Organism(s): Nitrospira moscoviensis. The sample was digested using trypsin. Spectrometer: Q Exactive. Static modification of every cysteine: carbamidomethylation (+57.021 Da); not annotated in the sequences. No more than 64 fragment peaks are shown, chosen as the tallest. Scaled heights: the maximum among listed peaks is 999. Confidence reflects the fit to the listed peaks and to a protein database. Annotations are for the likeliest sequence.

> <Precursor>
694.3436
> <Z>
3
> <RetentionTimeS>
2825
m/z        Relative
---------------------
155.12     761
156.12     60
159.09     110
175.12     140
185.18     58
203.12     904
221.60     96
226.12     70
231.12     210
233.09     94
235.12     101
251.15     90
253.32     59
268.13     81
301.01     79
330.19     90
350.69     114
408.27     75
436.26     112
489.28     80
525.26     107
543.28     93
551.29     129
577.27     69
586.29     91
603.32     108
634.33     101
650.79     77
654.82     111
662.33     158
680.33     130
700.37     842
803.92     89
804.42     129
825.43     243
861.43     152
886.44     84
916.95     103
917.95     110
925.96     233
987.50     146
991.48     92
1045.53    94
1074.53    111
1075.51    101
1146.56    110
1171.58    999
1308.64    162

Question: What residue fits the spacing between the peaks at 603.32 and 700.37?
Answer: With a residue mass of 97.05, proline (P) matches the gap of 97.05.

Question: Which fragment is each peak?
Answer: 175.12 y1, 489.28 y5, 603.32 y6, 700.37 y7, 350.69 y7++, 886.44 y8, 987.50 y9, 1074.53 y10, 1171.58 y11, 586.29 y11++, 1308.64 y12, 654.82 y12++, 803.92 y15++, 861.43 y16++, 925.96 y17++, 991.48 y18++, 231.12 b2, 916.95 y17-H2O++, 203.12 a2, 235.12 int HP, 251.15 int LH, 436.26 int GKLH, 159.09 imm W, 804.42 y15++ iso1

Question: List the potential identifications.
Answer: VMEN(+0.98)GKLHPSTWPNSGIGR
How sure: highly likely

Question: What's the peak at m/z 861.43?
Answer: What appears at m/z 861.43 is y16++, namely the last 16 residues (NGKLHPSTWPNSGIGR), charge 2+.

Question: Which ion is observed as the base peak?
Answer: m/z 1171.58 is labelled y11, which refers to the last 11 residues (PSTWPNSGIGR), charge 1+.

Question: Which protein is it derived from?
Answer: Putative octaheme cytochrome c (NITMOv2_1281, A0A0K2GA08), residues 181 to 199.